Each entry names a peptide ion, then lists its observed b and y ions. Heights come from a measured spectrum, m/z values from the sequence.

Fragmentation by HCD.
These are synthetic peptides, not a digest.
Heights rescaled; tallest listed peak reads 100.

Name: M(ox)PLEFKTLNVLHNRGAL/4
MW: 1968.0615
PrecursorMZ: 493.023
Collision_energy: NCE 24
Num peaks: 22
132.102 7 y1
245.095 7 b2
334.185 14 y6 2+
358.180 3 b3
390.727 3 y7 2+
403.235 7 y11 3+
440.262 7 y8 2+
445.933 10 y12 3+
480.595 3 b12 3+
487.222 17 b4
488.762 86 b8 2+
494.956 72 y13 3+
497.283 31 y9 2+
530.305 14 y5
537.970 38 y14 3+
553.825 21 y10 2+
575.665 31 y15 3+
595.318 10 b10 2+
604.349 45 y11 2+
608.016 100 y16 3+
634.291 3 b5
667.363 24 y6

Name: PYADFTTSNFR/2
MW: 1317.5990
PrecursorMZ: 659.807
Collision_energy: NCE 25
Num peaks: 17
175.119 3 y1
261.123 50 b2
322.187 3 y2
332.160 25 b3
436.230 3 y3
447.187 30 b4
523.262 9 y4
594.256 11 b5
611.280 5 y10 2+
624.310 21 y5
695.304 4 b6
725.358 39 y6
796.351 1 b7
872.426 38 y7
987.453 44 y8
1058.490 100 y9
1221.553 32 y10

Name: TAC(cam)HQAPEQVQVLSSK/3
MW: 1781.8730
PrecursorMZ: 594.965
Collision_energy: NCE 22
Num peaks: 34
173.092 10 b2
234.145 7 y2
321.177 25 y3
331.198 8 y6 2+
335.142 9 b6 2+
380.732 16 y7 2+
383.669 9 b7 2+
434.261 22 y4
444.761 14 y8 2+
448.190 33 b8 2+
470.182 2 b4
512.219 100 b9 2+
533.329 30 y5
557.809 91 y10 2+
561.753 63 b10 2+
593.327 4 y11 2+
598.240 7 b5
625.783 27 b11 2+
657.357 1 y12 2+
661.388 93 y6
669.277 80 b6
675.317 31 b12 2+
725.886 2 y13 2+
731.859 15 b13 2+
760.456 62 y7
775.375 2 b14 2+
805.901 23 y14 2+
841.420 3 y15 2+
888.515 29 y8
895.373 20 b8
1017.557 8 y9
1023.431 20 b9
1114.610 10 y10
1122.500 8 b10

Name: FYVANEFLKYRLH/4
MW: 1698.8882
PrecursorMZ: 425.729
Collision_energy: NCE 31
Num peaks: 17
156.077 74 y1
269.161 7 y2
311.139 23 b2
358.714 9 y5 2+
410.207 8 b3
415.256 13 y6 2+
425.262 100 y3
488.790 17 y7 2+
553.311 8 y8 2+
588.325 38 y4
610.333 28 y9 2+
645.851 74 y10 2+
695.385 12 y11 2+
716.420 31 y5
829.504 15 y6
976.573 9 y7
1105.615 4 y8

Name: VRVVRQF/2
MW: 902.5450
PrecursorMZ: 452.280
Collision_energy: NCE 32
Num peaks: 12
166.086 30 y1
256.177 22 b2
294.145 8 y2
305.711 51 b5 2+
355.245 19 b3
369.740 18 b6 2+
402.746 7 y6 2+
450.246 14 y3
454.314 39 b4
549.314 26 y4
610.415 18 b5
648.383 100 y5

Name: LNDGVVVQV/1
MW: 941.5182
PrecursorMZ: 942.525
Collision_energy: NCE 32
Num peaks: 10
228.134 100 b2
246.145 56 y2
343.161 47 b3
345.213 19 y3
400.183 49 b4
444.282 10 y4
499.251 88 b5
598.320 51 b6
697.388 18 b7
825.446 7 b8

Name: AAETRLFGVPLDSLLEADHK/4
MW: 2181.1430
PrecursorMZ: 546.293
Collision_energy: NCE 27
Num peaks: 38
143.081 21 b2
147.113 2 y1
265.140 2 b5 2+
272.124 2 b3
284.172 11 y2
321.682 1 b6 2+
356.685 4 y6 2+
399.199 3 y3
413.219 29 y11 3+
423.727 5 b8 2+
456.743 4 y8 2+
470.236 9 y4
473.261 2 b9 2+
514.256 5 y9 2+
521.788 1 b10 2+
529.273 3 b5
570.798 4 y10 2+
599.278 22 y5
604.000 1 y16 3+
619.325 100 y11 2+
635.843 1 b12 2+
637.683 15 y17 3+
642.357 6 b6
668.859 1 y12 2+
679.359 2 b13 2+
680.697 52 y18 3+
697.370 5 y13 2+
704.376 20 y19 3+
712.362 24 y6
770.904 1 y14 2+
789.425 2 b7
825.446 4 y7
846.447 22 b8
912.479 6 y8
945.515 15 b9
1027.505 11 y9
1140.589 3 y10
1237.642 4 y11

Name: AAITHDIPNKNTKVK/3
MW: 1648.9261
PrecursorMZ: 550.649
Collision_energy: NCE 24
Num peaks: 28
143.081 14 b2
147.113 10 y1
246.181 4 y2
256.166 11 b3
295.187 2 y5 2+
357.213 10 b4
359.235 4 y6 2+
464.782 28 y8 2+
475.324 2 y4
494.272 4 b5
521.324 56 y9 2+
531.291 2 b10 2+
578.838 16 y10 2+
589.367 15 y5
609.299 32 b6
638.836 1 b12 2+
647.367 38 y11 2+
697.891 100 y12 2+
702.883 8 b13 2+
717.462 2 y6
722.383 21 b7
752.418 20 b14 2+
754.433 57 y13 2+
789.952 7 y14 2+
831.505 3 y7
928.557 7 y8
933.479 4 b9
1041.641 2 y9

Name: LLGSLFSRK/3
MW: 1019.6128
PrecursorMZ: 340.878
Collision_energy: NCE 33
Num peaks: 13
147.113 4 y1
227.175 4 b2
269.161 6 y4 2+
303.214 3 y2
325.703 7 y5 2+
369.219 5 y6 2+
390.246 39 y3
397.730 6 y7 2+
454.272 2 y8 2+
537.314 100 y4
650.398 23 y5
737.430 13 y6
794.452 34 y7

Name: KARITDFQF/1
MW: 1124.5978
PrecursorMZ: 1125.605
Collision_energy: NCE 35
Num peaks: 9
200.139 1 b2
356.240 16 b3
469.325 3 b4
570.372 3 b5
685.399 100 b6
832.468 7 b7
926.473 4 y7
960.526 10 b8
997.510 2 y8

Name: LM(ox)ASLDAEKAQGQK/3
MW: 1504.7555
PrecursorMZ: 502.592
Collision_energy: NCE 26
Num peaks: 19
147.113 3 y1
261.127 15 b2
330.195 2 y6 2+
332.193 2 y3
430.235 10 y8 2+
460.251 2 y4
487.749 5 y9 2+
488.244 2 b9 2+
531.289 6 y5
532.280 2 b5
544.291 6 y10 2+
587.807 18 y11 2+
623.325 100 y12 2+
647.307 3 b6
659.383 3 y6
696.843 32 y13 2+
788.426 2 y7
859.463 2 y8
974.490 2 y9